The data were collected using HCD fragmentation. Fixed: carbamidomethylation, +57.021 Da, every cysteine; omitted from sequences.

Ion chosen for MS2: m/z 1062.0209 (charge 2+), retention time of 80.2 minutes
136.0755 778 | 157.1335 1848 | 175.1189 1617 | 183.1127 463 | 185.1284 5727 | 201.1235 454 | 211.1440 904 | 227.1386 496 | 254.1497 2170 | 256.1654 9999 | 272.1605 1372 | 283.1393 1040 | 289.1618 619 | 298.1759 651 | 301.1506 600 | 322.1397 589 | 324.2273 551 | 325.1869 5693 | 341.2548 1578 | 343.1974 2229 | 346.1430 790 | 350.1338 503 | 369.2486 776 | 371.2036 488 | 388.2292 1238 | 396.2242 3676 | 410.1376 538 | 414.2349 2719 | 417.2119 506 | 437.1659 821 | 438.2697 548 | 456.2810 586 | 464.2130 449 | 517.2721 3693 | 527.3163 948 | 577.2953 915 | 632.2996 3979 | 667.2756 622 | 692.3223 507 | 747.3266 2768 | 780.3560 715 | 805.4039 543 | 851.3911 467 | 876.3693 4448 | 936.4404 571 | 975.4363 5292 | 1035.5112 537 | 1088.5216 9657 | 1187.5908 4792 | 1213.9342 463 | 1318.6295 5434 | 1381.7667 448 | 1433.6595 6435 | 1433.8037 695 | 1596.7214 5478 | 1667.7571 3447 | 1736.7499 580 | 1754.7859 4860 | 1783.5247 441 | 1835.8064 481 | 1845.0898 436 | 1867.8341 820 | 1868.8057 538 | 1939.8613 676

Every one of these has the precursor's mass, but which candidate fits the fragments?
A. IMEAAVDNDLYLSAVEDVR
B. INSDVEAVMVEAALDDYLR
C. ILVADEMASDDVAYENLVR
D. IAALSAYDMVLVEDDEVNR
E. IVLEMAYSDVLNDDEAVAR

D
Matched b and y ions by option: 1 for A, 2 for B, 2 for C, 23 for D and 1 for E.

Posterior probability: 99%
Identified fragments:
m/z 256.1654: b3
m/z 1088.5216: y9
m/z 1433.6595: y12
m/z 185.1284: b2
m/z 1596.7214: y13
m/z 1318.6295: y11
m/z 975.4363: y8
m/z 1754.7859: y15
m/z 1187.5908: y10
m/z 876.3693: y7
m/z 632.2996: y5
m/z 517.2721: y4
m/z 1667.7571: y14
m/z 747.3266: y6
m/z 343.1974: int. AALS
m/z 254.1497: int. ALS-H2O
m/z 157.1335: a2
m/z 175.1189: y1
m/z 341.2548: a4
m/z 272.1605: int. ALS
m/z 388.2292: y3
m/z 527.3163: b6
m/z 437.1659: int. SAYD
m/z 346.1430: int. DMV
m/z 136.0755: immonium Y
m/z 369.2486: b4
m/z 289.1618: y2
m/z 322.1397: int. SAY
m/z 456.2810: b5
m/z 936.4404: b9
m/z 438.2697: b5-H2O
m/z 805.4039: b8
m/z 410.1376: int. YDM
m/z 1035.5112: b10
m/z 350.1338: int. AYD
m/z 371.2036: y3-NH3
m/z 183.1127: int. LS-H2O
m/z 201.1235: int. LS